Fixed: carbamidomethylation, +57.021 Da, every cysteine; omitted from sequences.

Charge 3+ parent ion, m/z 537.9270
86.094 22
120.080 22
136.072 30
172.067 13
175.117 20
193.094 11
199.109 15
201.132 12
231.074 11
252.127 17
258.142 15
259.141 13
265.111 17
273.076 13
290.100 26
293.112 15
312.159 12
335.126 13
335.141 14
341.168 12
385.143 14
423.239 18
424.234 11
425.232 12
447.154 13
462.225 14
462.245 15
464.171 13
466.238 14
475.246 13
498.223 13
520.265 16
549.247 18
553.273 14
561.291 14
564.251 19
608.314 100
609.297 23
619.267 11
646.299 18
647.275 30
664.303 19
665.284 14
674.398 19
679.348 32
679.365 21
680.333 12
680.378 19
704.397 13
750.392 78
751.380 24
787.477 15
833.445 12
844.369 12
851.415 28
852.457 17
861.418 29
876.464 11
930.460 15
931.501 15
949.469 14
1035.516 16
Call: NGYELSPTAAANFTR, 99%
Modified residues: none
Theoretical neutral mass: 1610.7689 Da
Precursor error: -6.0 ppm
Bonds covered: 9 of 14
Protein: Proteasome subunit beta type-2 (PSMB2, P49721)
Protein positions: 71-85
Species: Homo sapiens
Neutral mass: 1610.759 Da
Peak assignments:
608.31,y5
750.39,y7
679.35,y6
647.28,b6-NH3
86.09,L/I immonium
120.08,F immonium
175.12,y1
664.30,b6
423.24,y3
1035.52,y10
335.14,b3
466.24,y9-NH3(2+)
447.15,b4-NH3
259.14,y2-NH3
464.17,b4
844.37,b8-H2O

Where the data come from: Organism of origin: Homo sapiens. One-shot shotgun proteome profiling of a human induced pluripotent stem cell line without prefractionation, using a long monolithic silica C18 capillary column and a long gradient. Measurements were made in triplicate to build a customised protein database. The digestion used trypsin. Spectra from TripleTOF 5600.